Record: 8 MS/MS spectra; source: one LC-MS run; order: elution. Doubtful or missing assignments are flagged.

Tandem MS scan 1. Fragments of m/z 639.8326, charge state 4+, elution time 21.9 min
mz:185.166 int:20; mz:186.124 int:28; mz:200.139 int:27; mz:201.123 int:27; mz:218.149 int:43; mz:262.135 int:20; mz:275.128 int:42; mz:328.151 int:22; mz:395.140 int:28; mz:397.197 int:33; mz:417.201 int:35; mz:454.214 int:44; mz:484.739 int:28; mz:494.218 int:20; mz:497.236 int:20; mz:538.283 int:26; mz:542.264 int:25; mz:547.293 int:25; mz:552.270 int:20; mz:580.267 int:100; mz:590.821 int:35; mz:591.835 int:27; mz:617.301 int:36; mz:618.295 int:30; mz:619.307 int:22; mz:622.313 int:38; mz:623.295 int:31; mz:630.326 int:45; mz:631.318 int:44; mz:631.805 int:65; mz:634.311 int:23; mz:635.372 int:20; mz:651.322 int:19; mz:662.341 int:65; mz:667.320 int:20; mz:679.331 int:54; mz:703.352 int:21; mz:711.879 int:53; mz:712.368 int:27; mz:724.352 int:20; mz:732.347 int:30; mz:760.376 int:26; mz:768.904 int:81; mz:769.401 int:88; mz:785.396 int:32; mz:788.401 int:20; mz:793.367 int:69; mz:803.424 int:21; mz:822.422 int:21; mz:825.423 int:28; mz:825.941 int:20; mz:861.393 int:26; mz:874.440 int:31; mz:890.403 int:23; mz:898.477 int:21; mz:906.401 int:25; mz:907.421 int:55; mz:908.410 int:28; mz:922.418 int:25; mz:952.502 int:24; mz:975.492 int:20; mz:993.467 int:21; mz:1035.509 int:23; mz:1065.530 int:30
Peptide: HHAAYVNNLNVTEEK(me)YQEALAK
Confidence: 0.50
Alternatives: HHAAYVNNLNVTEEKYQE(me)ALAK [0.15]; HHAAYVNNLNVTEE(me)KYQEALAK [0.15]
The doubt is over which residue is modified.
Annotation, assuming the first: 200.139: y(2)-H2O, 201.123: y(2)-NH3, 218.149: y(2), 275.128: b(2), 328.151: b(3)-H2O, 397.197: b(7)^2, 417.201: b(4), 454.214: b(8)^2, 538.283: y(9)-H2O^2, 547.293: y(9)^2, 552.270: a(5), 580.267: b(5), 617.301: b(11)^2, 662.341: y(11)^2, 679.331: b(6), 703.352: y(12)-NH3^2, 711.879: y(12)^2, 732.347: b(13)^2, 760.376: y(13)-NH3^2, 768.904: y(13)^2, 769.401: y(13)^2+i, 793.367: b(7), 822.422: y(7), 890.403: b(8)-NH3, 907.421: b(8)

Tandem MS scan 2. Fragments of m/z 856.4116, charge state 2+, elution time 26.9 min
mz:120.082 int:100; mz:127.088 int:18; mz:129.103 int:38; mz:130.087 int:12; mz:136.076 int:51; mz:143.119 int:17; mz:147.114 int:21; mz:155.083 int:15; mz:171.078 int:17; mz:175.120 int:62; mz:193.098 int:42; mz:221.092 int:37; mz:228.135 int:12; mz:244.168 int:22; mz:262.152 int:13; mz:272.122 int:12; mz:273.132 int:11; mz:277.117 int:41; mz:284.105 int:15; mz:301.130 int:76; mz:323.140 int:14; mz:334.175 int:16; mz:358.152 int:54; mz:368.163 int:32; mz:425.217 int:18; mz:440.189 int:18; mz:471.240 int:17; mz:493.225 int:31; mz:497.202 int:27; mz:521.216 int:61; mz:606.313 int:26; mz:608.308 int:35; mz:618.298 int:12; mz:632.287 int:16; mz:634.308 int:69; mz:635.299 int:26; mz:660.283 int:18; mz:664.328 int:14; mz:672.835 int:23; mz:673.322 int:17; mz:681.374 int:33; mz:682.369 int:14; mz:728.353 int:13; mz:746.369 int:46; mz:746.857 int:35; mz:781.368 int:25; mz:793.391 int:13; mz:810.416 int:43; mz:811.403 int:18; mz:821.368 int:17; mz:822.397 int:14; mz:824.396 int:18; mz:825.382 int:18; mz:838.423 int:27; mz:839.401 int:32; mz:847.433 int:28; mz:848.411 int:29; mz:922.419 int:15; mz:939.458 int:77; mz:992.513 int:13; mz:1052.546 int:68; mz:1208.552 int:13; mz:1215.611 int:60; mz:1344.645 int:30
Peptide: GYFEYIEENK(me)YSR
Confidence: 0.85
Modifications: methylation on K10; Share of listed intensity explained: 45%; Bond coverage: 10 of 12
Annotation: 120.082: immonium F, 136.076: immonium Y, 175.120: y(1), 193.098: a(2), 221.092: b(2), 262.152: y(2), 368.163: b(3), 425.217: y(3), 497.202: b(4), 608.308: y(9)^2, 635.299: b(10)-H2O^2, 672.835: y(10)^2, 681.374: y(5), 746.369: y(11)^2, 793.391: y(6)-NH3, 810.416: y(6), 922.419: y(7)-NH3, 939.458: y(7), 1052.546: y(8), 1215.611: y(9), 1344.645: y(10)

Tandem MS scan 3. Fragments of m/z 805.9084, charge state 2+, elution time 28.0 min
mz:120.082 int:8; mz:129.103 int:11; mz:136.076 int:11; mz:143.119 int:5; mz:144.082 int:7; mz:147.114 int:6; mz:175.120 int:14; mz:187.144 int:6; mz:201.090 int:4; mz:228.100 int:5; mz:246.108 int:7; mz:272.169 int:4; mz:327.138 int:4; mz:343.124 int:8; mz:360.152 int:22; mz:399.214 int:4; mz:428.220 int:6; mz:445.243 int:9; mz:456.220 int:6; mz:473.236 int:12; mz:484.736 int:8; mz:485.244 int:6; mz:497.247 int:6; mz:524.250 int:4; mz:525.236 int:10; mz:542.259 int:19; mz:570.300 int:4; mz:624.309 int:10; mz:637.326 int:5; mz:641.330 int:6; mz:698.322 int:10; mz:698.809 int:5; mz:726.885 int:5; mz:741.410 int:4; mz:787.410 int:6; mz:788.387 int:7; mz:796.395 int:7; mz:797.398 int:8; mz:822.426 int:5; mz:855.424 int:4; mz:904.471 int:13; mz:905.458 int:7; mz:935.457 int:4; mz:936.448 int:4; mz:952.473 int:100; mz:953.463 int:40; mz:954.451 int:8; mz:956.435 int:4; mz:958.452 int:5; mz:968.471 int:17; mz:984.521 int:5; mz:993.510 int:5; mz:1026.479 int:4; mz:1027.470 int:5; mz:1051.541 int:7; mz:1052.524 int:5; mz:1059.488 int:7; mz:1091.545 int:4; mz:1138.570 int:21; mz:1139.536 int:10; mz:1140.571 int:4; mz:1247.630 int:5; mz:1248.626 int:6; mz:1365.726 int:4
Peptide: (cam)-STGGISVPGPMGPSGPR
Confidence: 0.70
Annotation: 175.120: y(1), 228.100: b(2)-H2O, 246.108: b(2), 272.169: y(2), 360.152: b(4), 445.243: a(5), 473.236: b(5), 542.259: b(6)-H2O, 570.300: y(6), 641.330: b(7)-H2O, 797.398: p-NH3^2, 855.424: y(9), 952.473: y(10), 1051.541: y(11), 1138.570: y(12)

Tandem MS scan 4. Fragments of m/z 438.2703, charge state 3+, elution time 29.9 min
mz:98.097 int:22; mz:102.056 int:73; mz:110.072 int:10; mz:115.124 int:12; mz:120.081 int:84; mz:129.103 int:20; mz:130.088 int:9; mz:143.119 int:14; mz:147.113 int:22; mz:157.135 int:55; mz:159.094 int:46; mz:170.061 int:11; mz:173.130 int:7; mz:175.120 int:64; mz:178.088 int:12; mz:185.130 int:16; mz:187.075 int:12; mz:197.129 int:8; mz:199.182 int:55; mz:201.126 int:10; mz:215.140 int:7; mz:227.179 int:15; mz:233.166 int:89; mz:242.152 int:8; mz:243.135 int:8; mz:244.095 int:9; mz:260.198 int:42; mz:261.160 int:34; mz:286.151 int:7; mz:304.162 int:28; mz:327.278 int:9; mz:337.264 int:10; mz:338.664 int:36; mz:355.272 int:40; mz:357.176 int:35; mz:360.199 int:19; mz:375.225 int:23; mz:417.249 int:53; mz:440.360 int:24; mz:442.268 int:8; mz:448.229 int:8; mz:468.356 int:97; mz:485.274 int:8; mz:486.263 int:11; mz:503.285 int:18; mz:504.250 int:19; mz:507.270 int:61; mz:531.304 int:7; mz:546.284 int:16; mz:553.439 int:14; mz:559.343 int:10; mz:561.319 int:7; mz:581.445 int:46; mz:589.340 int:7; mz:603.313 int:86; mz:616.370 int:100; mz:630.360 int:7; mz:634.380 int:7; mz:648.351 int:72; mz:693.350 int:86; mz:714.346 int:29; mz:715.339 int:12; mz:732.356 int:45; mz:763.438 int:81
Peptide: unassigned

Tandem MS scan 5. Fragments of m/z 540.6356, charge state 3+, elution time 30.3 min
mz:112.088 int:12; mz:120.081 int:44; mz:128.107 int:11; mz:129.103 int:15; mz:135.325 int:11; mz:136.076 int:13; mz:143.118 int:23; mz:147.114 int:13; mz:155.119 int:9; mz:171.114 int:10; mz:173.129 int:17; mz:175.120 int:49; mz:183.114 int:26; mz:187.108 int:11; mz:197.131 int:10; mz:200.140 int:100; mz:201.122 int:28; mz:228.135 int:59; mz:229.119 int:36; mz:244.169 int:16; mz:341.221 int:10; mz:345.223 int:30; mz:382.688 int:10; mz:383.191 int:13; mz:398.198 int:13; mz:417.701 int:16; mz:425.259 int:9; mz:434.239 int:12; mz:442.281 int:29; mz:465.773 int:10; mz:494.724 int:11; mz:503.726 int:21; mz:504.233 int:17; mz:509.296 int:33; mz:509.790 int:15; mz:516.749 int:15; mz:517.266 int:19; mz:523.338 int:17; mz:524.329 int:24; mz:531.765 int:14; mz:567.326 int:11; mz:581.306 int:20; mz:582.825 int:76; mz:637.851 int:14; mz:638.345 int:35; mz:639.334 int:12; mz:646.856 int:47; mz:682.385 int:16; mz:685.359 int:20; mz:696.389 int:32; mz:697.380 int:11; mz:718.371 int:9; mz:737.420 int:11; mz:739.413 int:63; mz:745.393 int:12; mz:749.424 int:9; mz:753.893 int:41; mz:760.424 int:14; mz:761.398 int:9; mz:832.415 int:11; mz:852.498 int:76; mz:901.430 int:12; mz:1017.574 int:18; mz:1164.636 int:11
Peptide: LDVQFSGLTK(me)GDAVR
Confidence: 0.85
Modifications: methylation on K10; Share of listed intensity explained: 39%; Bond coverage: 10 of 14
Annotation: 112.088: immonium R-NH3, 120.081: immonium F, 175.120: y(1), 201.122: a(2), 229.119: b(2), 345.223: y(3), 465.773: y(9)^2, 509.296: y(10)^2, 517.266: y(5), 582.825: y(11)^2, 637.851: y(12)-H2O^2, 638.345: b(12)^2, 646.856: y(12)^2, 696.389: y(13)^2, 745.393: y(14)-NH3^2, 753.893: y(14)^2, 760.424: y(7), 1017.574: y(10), 1164.636: y(11)

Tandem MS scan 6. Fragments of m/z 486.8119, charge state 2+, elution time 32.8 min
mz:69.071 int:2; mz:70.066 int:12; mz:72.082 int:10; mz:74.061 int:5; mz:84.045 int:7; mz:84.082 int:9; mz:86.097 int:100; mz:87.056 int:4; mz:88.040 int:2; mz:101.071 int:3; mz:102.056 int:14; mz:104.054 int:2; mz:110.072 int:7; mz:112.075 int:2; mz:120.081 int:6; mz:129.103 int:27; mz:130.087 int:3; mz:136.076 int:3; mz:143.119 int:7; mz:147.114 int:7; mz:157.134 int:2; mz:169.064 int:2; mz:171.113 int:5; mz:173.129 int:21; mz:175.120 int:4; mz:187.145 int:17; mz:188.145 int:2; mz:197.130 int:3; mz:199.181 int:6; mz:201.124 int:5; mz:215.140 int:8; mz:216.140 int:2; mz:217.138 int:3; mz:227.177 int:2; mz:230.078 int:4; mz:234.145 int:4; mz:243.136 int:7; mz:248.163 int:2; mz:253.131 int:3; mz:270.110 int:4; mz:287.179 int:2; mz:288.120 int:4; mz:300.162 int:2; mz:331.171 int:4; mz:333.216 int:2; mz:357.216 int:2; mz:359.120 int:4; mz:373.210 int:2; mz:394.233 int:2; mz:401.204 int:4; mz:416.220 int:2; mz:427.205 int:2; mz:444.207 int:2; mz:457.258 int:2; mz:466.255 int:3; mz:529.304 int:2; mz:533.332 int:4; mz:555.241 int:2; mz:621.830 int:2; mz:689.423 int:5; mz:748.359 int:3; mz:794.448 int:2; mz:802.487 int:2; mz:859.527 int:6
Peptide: LGLK(fo)SLVSK
Confidence: 0.35
Alternatives: LGIK(fo)SLVSK [0.35]
The sequence fits with Ile and with Leu.
Annotation, assuming the first: 72.082: immonium V, 84.082: immonium K-NH3, 86.097: immonium L/I, 129.103: y(1)-H2O, 130.087: y(1)-NH3, 143.119: a(2), 147.114: y(1), 171.113: b(2), 173.129: int. SL-CO, 201.124: int. SL, 215.140: y(4)-NH3^2, 234.145: y(2), 333.216: y(3), 357.216: int. LK(fo)S, 533.332: y(5), 689.423: y(6), 859.527: y(8)

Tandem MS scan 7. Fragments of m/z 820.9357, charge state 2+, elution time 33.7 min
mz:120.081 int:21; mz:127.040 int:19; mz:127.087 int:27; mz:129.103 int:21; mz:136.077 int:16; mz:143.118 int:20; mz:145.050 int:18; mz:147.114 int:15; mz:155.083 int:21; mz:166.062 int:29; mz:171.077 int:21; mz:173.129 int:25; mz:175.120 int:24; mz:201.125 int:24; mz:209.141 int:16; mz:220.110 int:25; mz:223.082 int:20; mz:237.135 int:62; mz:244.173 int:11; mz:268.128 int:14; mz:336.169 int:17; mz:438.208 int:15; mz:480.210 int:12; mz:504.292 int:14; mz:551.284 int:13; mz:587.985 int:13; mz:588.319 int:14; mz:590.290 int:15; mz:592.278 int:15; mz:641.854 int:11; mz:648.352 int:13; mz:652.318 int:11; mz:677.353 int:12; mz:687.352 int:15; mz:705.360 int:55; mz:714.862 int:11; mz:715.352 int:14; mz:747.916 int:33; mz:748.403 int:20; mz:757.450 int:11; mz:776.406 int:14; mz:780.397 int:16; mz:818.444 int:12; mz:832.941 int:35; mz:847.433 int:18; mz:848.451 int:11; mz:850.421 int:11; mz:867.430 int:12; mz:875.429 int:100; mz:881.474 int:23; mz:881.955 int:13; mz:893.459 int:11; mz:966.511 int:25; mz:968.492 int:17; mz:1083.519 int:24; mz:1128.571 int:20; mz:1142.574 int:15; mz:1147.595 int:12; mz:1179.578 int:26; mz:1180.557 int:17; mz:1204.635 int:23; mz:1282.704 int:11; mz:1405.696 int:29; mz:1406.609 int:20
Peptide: VIK(me)DFMIQGGDFTR
Confidence: 0.25
Alternatives: VIKD(me)FMIQGGDFTR [0.05]
The doubt is over which residue is modified.
Annotation, assuming the first: 120.081: immonium F, 175.120: y(1), 652.318: y(6), 714.862: y(12)^2, 748.403: b(6), 875.429: y(8)-H2O, 893.459: y(8)

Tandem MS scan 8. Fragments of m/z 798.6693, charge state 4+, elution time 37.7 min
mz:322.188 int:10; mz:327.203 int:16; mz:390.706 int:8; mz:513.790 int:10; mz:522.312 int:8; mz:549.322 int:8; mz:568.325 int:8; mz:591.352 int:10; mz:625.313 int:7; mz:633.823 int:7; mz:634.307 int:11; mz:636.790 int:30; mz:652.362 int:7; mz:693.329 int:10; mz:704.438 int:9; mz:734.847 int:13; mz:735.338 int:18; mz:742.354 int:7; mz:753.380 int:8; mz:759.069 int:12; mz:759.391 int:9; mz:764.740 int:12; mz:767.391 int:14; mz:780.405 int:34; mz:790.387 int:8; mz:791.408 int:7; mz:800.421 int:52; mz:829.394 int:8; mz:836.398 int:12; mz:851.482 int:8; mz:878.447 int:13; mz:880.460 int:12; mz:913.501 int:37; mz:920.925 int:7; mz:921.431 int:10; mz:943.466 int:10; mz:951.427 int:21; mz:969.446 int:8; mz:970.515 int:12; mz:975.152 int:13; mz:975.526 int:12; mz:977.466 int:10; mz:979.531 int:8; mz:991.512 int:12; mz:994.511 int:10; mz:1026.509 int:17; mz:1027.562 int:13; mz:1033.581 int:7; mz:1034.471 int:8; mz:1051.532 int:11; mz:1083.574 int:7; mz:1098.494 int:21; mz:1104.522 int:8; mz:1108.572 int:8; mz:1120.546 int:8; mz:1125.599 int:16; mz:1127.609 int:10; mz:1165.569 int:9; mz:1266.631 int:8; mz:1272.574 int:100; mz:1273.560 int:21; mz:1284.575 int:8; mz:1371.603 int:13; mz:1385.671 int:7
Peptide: unidentified

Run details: Sample source (organism): Homo sapiens. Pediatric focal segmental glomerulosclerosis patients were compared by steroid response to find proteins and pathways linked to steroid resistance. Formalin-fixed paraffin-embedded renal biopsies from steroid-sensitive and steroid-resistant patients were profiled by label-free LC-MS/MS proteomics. The digestion used trypsin. Spectra were recorded on Q Exactive HF using HCD fragmentation.